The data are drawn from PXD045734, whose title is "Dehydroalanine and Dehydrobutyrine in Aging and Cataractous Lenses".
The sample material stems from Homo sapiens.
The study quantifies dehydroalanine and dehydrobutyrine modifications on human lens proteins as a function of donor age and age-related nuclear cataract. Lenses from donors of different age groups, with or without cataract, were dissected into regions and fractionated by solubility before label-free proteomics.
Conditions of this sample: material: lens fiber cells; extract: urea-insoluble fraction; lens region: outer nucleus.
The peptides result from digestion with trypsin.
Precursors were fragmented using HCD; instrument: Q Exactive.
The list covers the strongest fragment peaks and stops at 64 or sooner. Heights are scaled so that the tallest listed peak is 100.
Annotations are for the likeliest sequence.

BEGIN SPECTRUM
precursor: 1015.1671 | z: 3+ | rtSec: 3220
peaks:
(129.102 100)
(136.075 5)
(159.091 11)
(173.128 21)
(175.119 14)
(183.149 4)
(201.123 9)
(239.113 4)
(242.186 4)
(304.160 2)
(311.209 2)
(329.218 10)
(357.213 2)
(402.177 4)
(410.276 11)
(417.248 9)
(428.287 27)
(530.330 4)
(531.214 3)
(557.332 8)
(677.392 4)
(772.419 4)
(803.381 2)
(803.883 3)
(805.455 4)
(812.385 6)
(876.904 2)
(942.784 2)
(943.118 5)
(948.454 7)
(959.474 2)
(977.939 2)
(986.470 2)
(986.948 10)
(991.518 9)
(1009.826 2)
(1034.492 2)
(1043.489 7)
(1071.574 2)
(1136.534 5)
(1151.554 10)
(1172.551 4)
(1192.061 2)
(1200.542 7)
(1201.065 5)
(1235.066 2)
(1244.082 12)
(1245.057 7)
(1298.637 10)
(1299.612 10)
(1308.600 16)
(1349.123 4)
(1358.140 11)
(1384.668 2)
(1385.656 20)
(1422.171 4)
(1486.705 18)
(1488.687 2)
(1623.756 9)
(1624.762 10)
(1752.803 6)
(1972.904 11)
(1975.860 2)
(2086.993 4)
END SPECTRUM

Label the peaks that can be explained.
| m/z | ion |
|---|---|
| 136.075 | immonium Y |
| 159.091 | immonium W |
| 173.128 | a2+ |
| 175.119 | y1+ |
| 201.123 | b2+ |
| 239.113 | int HT |
| 242.186 | int LK |
| 304.160 | y2+ |
| 311.209 | b3-H2O+ |
| 329.218 | b3+ |
| 357.213 | int KVE |
| 402.177 | int SGAW |
| 410.276 | b4-H2O+ |
| 417.248 | y3+ |
| 428.287 | b4+ |
| 530.330 | y4+ |
| 557.332 | b5+ |
| 677.392 | y5+ |
| 772.419 | b8+ |
| 803.381 | y13-H2O++ |
| 803.883 | y13-NH3++ |
| 805.455 | y6+ |
| 812.385 | y13++ |
| 876.904 | y14++ |
| 948.454 | y24+++ |
| 977.939 | y16-H2O++ |
| 986.948 | y16++ |
| 991.518 | y8+ |
| 1034.492 | y17-H2O++ |
| 1043.489 | y17++ |
| 1071.574 | b10+ |
| 1136.534 | y18++ |
| 1151.554 | y9+ |
| 1192.061 | y20-NH3++ |
| 1200.542 | y20++ |
| 1235.066 | y21-H2O++ |
| 1244.082 | y21++ |
| 1298.637 | y10+ |
| 1299.612 | y22-H2O++ |
| 1308.600 | y22++ |
| 1349.123 | y23-H2O++ |
| 1358.140 | y23++ |
| 1385.656 | y11+ |
| 1422.171 | y24++ |
| 1486.705 | y12+ |
| 1623.756 | y13+ |
| 1624.762 | y13+ iso1 |
| 1752.803 | y14+ |
| 1972.904 | y16+ |

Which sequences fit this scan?
SLKVESGAWIGYEHTSFC[Carbamidomethyl]GQ[Deamidated]QFILER
Reliability: strong, 95%